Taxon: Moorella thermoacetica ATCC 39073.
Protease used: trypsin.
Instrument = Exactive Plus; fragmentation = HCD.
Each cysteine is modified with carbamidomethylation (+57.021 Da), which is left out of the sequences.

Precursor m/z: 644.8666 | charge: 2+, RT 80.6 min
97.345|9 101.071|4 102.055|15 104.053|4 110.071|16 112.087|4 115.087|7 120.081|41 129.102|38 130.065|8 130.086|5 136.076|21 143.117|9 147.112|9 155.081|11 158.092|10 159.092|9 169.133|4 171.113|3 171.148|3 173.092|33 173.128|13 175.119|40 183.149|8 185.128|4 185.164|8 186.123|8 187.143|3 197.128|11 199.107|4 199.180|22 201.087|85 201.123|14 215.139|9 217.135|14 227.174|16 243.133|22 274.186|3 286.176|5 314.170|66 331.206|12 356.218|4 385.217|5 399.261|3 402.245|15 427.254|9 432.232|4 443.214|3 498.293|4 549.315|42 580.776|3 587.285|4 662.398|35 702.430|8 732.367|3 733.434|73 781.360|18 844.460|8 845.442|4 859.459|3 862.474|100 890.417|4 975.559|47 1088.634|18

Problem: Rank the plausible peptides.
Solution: AELLEAIFAGVR (99%)

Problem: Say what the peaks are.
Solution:
- y8, 862.47
- b2, 201.09
- y7, 733.43
- b3, 314.17
- y9, 975.56
- y5, 549.32
- F immonium, 120.08
- y1, 175.12
- y6, 662.40
- a2, 173.09
- LL-CO internal, 199.18
- EL internal, 243.13
- y10, 1088.63
- LL internal, 227.17
- E immonium, 102.06
- y4, 402.25
- y3, 331.21
- y1-NH3, 158.09
- EL-CO internal, 215.14
- b4, 427.25
- y8-H2O, 844.46
- a3, 286.18
- y4-NH3, 385.22
- y8-NH3, 845.44
- R-NH3 immonium, 112.09
- AI internal, 185.13
- ELL internal, 356.22
- a4, 399.26
- y2, 274.19

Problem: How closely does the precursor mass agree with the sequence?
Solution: The deviation from the calculated m/z of 644.8666 is 0.0 ppm.

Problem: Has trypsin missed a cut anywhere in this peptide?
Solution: The peptide contains none.

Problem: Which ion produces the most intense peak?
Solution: The annotation at m/z 862.474 is y8, which stands for the last 8 residues (EAIFAGVR), charge 1+.

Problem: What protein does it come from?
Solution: ATPase (Moth_1766, Q2RHM2), residues 172 to 183 (other genes whose proteins hold it: 1).